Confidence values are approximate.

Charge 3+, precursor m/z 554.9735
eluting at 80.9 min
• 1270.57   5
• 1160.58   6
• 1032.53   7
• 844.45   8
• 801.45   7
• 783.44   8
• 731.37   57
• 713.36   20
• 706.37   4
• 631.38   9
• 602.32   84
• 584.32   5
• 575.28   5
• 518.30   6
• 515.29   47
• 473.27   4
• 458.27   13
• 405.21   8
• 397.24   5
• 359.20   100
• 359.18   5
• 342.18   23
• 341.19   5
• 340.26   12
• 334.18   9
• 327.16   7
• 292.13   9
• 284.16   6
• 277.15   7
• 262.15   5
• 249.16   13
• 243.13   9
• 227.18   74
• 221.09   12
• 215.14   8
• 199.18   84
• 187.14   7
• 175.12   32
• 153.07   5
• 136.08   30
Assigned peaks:
175.12: y1+
262.15: y2+
359.20: y3+
458.27: y4+
515.29: y5+
602.32: y6+
731.37: y7+
844.45: y8+
1160.58: y12+
227.18: b2+
340.26: b3+
341.19: y3-H2O+
342.18: y3-NH3+
584.32: y6-H2O+
713.36: y7-H2O+
801.45: b8-H2O+
199.18: a2+
215.14: int. LQ[+0.9840]-CO
243.13: int. LQ[+0.9840]
249.16: int. IY-CO
277.15: int. IY
284.16: int. VPS
136.08: imm Y
Proposed sequence: LLIYAASSLQ[+0.9840]SGVPSR
Probability correct: 99%
Runners-up: nothing close
Mods: deamidation on Q10
Chemical formula: C74H123N19O24
Intensity explained: 85%
Cleavages seen: 11 of 15
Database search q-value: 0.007
Order not fixed by the main ion series: A5-S8

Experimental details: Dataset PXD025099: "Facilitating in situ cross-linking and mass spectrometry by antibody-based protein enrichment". Origin (species): Homo sapiens. Proteolytic enzyme: trypsin. Fragmentation by HCD; spectra measured on Q Exactive HF.